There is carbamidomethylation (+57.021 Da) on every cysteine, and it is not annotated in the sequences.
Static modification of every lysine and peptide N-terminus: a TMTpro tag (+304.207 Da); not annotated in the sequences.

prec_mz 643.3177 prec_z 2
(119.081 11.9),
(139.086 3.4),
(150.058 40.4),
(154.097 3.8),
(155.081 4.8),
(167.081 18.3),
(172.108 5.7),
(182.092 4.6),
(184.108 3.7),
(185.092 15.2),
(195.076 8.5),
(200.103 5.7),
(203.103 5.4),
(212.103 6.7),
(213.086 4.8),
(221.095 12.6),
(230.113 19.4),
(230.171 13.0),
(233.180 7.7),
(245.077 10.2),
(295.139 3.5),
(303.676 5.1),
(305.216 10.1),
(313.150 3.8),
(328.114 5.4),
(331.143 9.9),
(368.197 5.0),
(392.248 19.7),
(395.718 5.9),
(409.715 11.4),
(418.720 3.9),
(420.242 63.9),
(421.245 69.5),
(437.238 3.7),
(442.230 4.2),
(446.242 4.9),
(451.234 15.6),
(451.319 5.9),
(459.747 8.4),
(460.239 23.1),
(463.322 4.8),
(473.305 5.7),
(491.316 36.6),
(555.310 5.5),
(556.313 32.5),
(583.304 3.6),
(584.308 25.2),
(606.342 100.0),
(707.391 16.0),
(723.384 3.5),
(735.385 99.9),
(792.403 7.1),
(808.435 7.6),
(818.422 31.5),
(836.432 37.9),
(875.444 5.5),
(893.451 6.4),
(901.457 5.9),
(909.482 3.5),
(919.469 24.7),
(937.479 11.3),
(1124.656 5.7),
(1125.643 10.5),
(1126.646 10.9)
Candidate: SVDETTQAM (confidence 99%)
Modifications: only the fixed ones; Calculated monoisotopic mass: 1284.6192 Da; Precursor mass error: +1.3 ppm; Matched intensity: 55%; Bonds covered: 8 of 8; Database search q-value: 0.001; Organism: Homo sapiens; Neutral mass: 1284.621 Da; Termini: one end was not made by the enzyme; Stretches of unproven order: none
Peak labels: y1 150.058, internal QA-28 172.108, internal TT-18 185.092, internal QA 200.103, internal TT 203.103, internal TQ-18 212.103, y2 221.095, internal TQ 230.113, internal DE 245.077, intact tag 305.216, y3-18 331.143, b1 392.248, a2 463.322, b2-18 473.305, b2 491.316, b3 606.342, a4 707.391, b4 735.385, a5 808.435, b5-18 818.422, b5 836.432, a6 909.482, b6-18 919.469, b6 937.479

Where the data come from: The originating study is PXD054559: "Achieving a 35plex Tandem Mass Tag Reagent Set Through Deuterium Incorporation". The material is from Homo sapiens. Recorded for this sample: material: cells. Digestion of the proteins employed trypsin. Tandem mass spectra were obtained by HCD.